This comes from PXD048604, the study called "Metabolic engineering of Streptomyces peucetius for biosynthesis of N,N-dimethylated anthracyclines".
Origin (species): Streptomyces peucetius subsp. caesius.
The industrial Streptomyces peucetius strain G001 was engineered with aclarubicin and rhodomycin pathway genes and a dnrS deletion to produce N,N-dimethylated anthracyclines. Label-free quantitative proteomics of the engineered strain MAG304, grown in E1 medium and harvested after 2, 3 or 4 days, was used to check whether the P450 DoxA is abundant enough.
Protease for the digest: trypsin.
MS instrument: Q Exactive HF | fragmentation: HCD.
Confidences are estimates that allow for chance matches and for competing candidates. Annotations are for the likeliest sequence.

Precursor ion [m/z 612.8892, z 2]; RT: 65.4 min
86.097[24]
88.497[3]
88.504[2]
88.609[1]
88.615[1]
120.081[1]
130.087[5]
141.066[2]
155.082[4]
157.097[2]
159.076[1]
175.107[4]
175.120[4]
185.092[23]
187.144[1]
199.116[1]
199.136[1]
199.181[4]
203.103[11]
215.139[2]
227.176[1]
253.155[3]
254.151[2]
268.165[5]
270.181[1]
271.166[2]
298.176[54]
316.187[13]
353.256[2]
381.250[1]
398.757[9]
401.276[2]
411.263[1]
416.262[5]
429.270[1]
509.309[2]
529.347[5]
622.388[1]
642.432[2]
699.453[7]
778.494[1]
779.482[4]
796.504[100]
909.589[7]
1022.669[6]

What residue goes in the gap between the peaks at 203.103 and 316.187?
It works out to 113.084, which fits leucine or isoleucine (L/I) (residue mass 113.084).

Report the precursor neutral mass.
That works out to 1223.764 Da: (m/z − 1.00728) × 2.

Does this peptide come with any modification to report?
No reportable modification.

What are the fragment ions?
175.12 (y1 +R), 416.26 (y4 +GAL), 529.35 (y5 +L), 642.43 (y6 +L), 699.45 (y7 +G), 796.50 (y8 +P), 398.76 (y8++), 909.59 (y9 +L), 1022.67 (y10 +L), 203.10 (b2 +TT), 316.19 (b3 +L), 429.27 (b4 +L), 779.48 (y8-NH3), 185.09 (b2-H2O), 298.18 (b3-H2O), 411.26 (b4-H2O), 175.11 (a2), 401.28 (a4), 155.08 (internal-PG), 187.14 (internal-TL-CO), 199.18 (internal-LL-CO), 215.14 (internal-TL), 227.18 (internal-LL), 268.17 (internal-LPG), 381.25 (internal-LLPG), 509.31 (internal-PGLLGA), 86.10 (imm L/I)

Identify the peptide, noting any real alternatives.
TTLLPGLLGALR (prob. 99%)

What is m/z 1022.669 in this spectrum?
The peak at m/z 1022.669 is the ion y10, which here means the last 10 residues (LLPGLLGALR), charge 1+.

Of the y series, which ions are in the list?
y1, y4, y5, y6, y7, y8, y9 and y10.